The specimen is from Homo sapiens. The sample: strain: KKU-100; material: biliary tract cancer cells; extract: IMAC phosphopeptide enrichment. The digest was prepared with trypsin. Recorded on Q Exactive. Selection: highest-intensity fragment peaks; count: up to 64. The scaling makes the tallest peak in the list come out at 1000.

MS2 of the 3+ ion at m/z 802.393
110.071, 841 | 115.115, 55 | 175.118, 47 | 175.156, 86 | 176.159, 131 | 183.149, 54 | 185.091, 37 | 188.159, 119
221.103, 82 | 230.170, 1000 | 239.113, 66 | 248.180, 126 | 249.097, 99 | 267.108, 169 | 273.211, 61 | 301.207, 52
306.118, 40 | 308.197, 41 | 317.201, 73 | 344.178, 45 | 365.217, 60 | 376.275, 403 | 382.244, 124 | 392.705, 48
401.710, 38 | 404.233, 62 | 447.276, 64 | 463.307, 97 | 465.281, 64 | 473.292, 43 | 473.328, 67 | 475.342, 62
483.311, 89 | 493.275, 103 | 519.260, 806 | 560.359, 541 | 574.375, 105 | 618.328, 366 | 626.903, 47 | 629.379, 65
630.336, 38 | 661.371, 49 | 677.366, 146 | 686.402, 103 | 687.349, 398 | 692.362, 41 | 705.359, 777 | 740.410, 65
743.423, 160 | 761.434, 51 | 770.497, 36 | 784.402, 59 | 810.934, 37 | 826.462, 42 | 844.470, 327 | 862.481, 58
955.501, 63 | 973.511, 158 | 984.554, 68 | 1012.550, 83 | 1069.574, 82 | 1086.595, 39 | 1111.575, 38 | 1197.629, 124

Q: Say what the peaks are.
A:
| m/z | ion |
|---|---|
| 376.275 | y1 |
| 463.307 | y2 |
| 560.359 | y3 |
| 317.201 | b1 |
| 404.233 | b2 |
| 519.260 | b3 |
| 618.328 | b4 |
| 705.359 | b5 |
| 1012.550 | b8 |
| 1069.574 | b9 |
| 1197.629 | b10 |
| 629.379 | y4-H3PO4 |
| 686.402 | y5-H3PO4 |
| 743.423 | y6-H3PO4 |
| 844.470 | y7-H3PO4 |
| 973.511 | y8-H3PO4 |
| 687.349 | b5-H2O |
| 784.402 | b6-H2O |
| 677.366 | a5 |
| 984.554 | a8 |
| 185.091 | int SP |
| 239.113 | int HE-CO |
| 249.097 | int HE-H2O |
| 267.108 | int HE |
| 308.197 | int PPL |
| 365.217 | int PPLG |
| 493.275 | int PPLGQ |
| 630.336 | int PPLGQH |
| 110.071 | imm. H |
| 230.170 | intact tag |

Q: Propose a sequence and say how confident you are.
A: [TMT6plex]-SSDVSPPLGQHETGGS[Phospho]PSK[TMT6plex]
Estimated confidence: fairly confident

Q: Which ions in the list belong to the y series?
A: y1, y2 and y3.

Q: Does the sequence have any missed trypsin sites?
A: No missed cleavages.